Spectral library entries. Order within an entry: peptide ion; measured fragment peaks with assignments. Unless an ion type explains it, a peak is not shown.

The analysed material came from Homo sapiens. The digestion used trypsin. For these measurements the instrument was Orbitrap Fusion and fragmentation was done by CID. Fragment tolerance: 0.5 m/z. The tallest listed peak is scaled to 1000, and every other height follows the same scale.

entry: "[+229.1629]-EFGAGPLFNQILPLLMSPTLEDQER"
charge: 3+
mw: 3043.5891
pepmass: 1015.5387
msms:
  547.32: 107  # y4
  634.34: 87  # b4
  646.02: 355  # b10++
  676.30: 100  # y5
  691.40: 85  # b5
  702.40: 747  # b11++
  750.11: 62  # b12-H2O++
  759.18: 685  # b12++
  765.08: 493  # y13++
  807.73: 93  # b13++
  821.71: 167  # y14++
  864.22: 291  # b14++
  901.56: 151  # b7
  920.74: 1000  # b15++
  941.94: 70  # y16++
  986.31: 381  # b16++
  987.48: 977  # y8
  988.52: 302  # y8 isotope
  1029.88: 68  # b17++
  1048.54: 129  # b8
  1049.62: 70  # b8 isotope
  1074.52: 813  # y9
  1075.54: 343  # y9 isotope
  1162.64: 93  # b9
  1176.32: 124  # b20-H2O++
  1205.59: 591  # y10
  1206.60: 252  # y10 isotope
  1290.68: 87  # b10
  1318.66: 111  # y11
  1319.68: 52  # y11 isotope
  1403.82: 245  # b11
  1404.81: 126  # b11 isotope
  1516.94: 777  # b12
  1517.91: 456  # b12 isotope
  1528.83: 372  # y13
  1529.83: 278  # y13 isotope
  1641.85: 59  # y14
Probability: 99%

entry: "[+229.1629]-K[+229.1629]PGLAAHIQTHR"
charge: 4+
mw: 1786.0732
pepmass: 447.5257
msms:
  175.10: 189  # y1
  294.25: 292  # b1++ or y2-H2O
  342.99: 240  # b2++
  413.37: 480  # y3
  498.84: 1000  # b6++
  541.32: 848  # y4
  567.51: 961  # b7++
  600.94: 193  # y11++
  654.49: 244  # y5
Probability: 99%

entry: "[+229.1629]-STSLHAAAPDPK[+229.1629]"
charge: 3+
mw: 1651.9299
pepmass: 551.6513
msms:
  343.21: 31  # y4++
  376.24: 25  # y1
  378.35: 117  # b5++
  413.86: 160  # b6++
  449.40: 395  # b7++
  473.30: 339  # y2
  474.23: 54  # y2 isotope
  484.89: 1000  # b8++
  533.37: 31  # b9++
  588.26: 21  # y3
  590.87: 165  # b10++
  685.43: 397  # y4
  686.43: 90  # y4 isotope
  755.39: 21  # b5
  756.41: 50  # y5
  827.41: 26  # y6
Probability: 99%

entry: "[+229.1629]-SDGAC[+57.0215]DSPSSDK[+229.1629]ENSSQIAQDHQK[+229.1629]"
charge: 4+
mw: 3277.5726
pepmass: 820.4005
msms:
  321.20: 319  # y3++
  376.28: 397  # y1
  432.23: 286  # b2
  487.34: 204  # y2-NH3
  504.39: 378  # y2
  505.31: 121  # y2 isotope
  560.36: 158  # b4
  641.44: 353  # y3
  642.42: 151  # y3 isotope
  657.95: 729  # y13+++
  696.31: 110  # y14+++
  742.99: 167  # y11++
  756.39: 329  # y4
  757.43: 125  # y4 isotope
  807.37: 114  # y12++ or a6
  835.35: 1000  # b6
  836.38: 271  # b6 isotope
  867.43: 130  # y5-NH3
  884.48: 229  # y5
  898.20: 160  # b13++
  922.46: 211  # b7
  926.10: 205  # b22+++
  950.06: 486  # y22+++
  955.42: 516  # y6
  956.61: 190  # y6 isotope
  998.62: 111  # b15++
  1097.21: 196  # b17-H2O++
  1106.26: 475  # b17++
  1130.84: 124  # y16++
  1162.41: 186  # b18++
  1198.30: 259  # b19++
  1308.49: 183  # b11
  1319.82: 396  # b21++
Probability: 99%